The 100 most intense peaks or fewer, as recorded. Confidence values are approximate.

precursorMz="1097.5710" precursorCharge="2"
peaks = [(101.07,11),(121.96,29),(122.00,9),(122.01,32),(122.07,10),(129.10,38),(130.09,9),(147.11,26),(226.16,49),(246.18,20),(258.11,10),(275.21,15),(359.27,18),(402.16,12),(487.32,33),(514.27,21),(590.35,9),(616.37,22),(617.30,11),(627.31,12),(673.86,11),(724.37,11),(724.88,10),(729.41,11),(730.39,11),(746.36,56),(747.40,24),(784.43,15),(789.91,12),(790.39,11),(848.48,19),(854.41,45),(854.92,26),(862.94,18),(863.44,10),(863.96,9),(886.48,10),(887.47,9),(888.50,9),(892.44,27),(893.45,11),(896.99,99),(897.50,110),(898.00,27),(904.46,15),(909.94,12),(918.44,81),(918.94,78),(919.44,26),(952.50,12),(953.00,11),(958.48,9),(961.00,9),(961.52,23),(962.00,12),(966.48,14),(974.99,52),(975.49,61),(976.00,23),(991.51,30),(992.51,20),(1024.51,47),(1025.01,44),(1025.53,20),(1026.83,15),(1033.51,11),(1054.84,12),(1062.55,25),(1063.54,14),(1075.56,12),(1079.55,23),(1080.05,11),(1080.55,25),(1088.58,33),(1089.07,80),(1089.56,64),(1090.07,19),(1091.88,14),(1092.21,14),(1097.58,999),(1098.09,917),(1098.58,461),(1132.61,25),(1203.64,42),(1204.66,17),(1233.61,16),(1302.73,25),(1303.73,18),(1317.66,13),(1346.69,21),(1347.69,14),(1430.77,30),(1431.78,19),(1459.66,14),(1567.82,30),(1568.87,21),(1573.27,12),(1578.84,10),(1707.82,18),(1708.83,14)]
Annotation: 147.11 = y1; 246.18 = y2; 359.27 = y3; 487.32 = y4; 616.37 = y5; 747.40 = y6; 1075.56 = y9; 1132.61 = y10; 1203.64 = y11; 1302.73 = y12; 1430.77 = y13; 1567.82 = y14; 784.43 = y14^2; 848.48 = y15^2; 896.99 = y16^2; 961.52 = y17^2; 1025.53 = y18^2; 402.16 = b4; 627.31 = b6; 892.44 = b8; 991.51 = b9; 1062.55 = b10; 1233.61 = b12; 617.30 = b12^2; 1346.69 = b13; 673.86 = b13^2; 724.37 = b14^2; 789.91 = b15^2; 1707.82 = b16; 854.41 = b16^2; 918.44 = b17^2; 974.99 = b18^2; 1024.51 = b19^2; 129.10 = y1-H2O; 130.09 = y1-NH3; 729.41 = y6-H2O; 730.39 = y6-NH3; 952.50 = y17-H2O^2; 746.36 = b7-H2O; 909.94 = b17-NH3^2; 966.48 = b18-NH3^2; 1088.58 = parent-H2O^2; 1089.07 = parent-NH3^2; 1097.58 = parent^2; 226.16 = internal PK; 258.11 = internal QE; 590.35 = internal PKHQV; 101.07 = imm(Q); 724.88 = b14^2 13C; 893.45 = b8 13C; 897.50 = y16^2 13C; 898.00 = y16^2 13C2; 918.94 = b17^2 13C; 919.44 = b17^2 13C2; 953.00 = y17-H2O^2 13C; 975.49 = b18^2 13C; 976.00 = b18^2 13C2; 992.51 = b9 13C; 1025.01 = b19^2 13C; 1063.54 = b10 13C; 1098.09 = parent^2 13C; 1347.69 = b13 13C; 1431.78 = y13 13C; 1708.83 = b16 13C
ID: GSQEPKHQVAGNITMEQIVK [99%]
PTMs: none
Error: +2.8 ppm
Source protein: Large ribosomal subunit protein uL11 (rpl11, P62445)
Protein positions: 86-105

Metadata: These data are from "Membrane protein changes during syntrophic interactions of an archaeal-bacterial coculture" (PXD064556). The study covers Nitratidesulfovibrio vulgaris str. Hildenborough and Methanococcus maripaludis S2. Sample conditions: treatment: monoculture; material: whole cells; medium: CCMA medium, anaerobic, 37 °C; time: stationary phase. For digestion, trypsin was used. Acquisition details: instrument Orbitrap Exploris 480, fragmentation HCD.